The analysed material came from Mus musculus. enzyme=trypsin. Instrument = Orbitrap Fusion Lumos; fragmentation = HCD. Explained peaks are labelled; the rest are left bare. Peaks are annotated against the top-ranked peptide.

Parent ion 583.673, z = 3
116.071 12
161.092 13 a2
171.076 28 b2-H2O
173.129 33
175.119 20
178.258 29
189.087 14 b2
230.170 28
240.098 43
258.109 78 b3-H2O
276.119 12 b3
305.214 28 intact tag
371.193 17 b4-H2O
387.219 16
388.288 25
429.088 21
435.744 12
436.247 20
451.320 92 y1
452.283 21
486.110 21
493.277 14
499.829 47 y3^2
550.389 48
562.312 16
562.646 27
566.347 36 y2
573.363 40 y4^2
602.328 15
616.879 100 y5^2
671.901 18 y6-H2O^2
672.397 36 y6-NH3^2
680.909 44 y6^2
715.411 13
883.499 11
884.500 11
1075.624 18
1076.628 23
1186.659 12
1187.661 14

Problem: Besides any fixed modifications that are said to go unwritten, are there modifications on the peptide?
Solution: Yes, the following: a TMTpro tag on K8 and a TMTpro tag on K10.

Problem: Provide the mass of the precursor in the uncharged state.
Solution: Neutral mass = 3 × (m/z − 1.00728) = 1747.997 Da.

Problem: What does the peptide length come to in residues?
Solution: Its length is 10 residues.

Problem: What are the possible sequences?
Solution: {"STSIQSFK(+304.21)DK(+304.21)": "firm"}

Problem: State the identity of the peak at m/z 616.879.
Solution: m/z 616.879 represents y5^2, namely the last 5 residues (SFKDK), charge 2+.

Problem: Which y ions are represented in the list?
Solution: y1, y2, y3, y4, y5 and y6.